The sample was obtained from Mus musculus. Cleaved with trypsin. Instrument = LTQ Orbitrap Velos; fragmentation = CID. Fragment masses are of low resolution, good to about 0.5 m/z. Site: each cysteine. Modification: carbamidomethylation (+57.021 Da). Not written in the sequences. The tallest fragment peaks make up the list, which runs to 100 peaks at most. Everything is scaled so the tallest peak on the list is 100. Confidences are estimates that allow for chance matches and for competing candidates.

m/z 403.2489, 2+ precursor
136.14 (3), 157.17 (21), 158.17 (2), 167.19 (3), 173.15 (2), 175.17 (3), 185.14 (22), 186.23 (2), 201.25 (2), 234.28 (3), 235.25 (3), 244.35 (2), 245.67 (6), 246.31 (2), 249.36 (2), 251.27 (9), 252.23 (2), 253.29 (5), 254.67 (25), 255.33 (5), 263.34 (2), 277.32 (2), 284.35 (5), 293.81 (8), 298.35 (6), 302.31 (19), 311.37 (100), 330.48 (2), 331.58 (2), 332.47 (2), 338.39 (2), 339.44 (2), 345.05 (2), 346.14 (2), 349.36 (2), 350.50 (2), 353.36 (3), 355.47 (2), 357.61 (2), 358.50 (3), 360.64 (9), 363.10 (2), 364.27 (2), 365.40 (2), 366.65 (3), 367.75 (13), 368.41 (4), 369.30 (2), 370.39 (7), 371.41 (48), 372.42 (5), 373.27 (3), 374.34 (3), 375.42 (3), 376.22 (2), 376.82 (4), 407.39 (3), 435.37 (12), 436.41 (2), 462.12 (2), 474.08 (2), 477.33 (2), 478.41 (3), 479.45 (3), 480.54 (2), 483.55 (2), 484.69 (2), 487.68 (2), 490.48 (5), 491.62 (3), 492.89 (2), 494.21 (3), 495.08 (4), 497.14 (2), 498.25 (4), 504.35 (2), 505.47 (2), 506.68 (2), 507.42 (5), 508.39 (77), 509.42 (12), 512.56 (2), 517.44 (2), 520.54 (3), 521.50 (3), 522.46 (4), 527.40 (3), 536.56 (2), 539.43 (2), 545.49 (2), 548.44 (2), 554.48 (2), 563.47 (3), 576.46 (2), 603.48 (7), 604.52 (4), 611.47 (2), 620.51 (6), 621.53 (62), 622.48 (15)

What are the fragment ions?
311.37 y5++ or b6++, 508.39 y4, 621.53 y5, 371.41 y3, 254.67 y4++, 185.14 y1 or b2, 157.17 a2, 302.31 y5-H2O++ or b6-H2O++, 622.48 y5 13C, 367.75 y6++, 509.42 y4 13C, 435.37 b4, 298.35 b3, 372.42 y3 13C, 284.35 y2, 522.46 b5, 436.41 b4 13C

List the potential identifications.
AILHSVR(+10) (prob. 99%)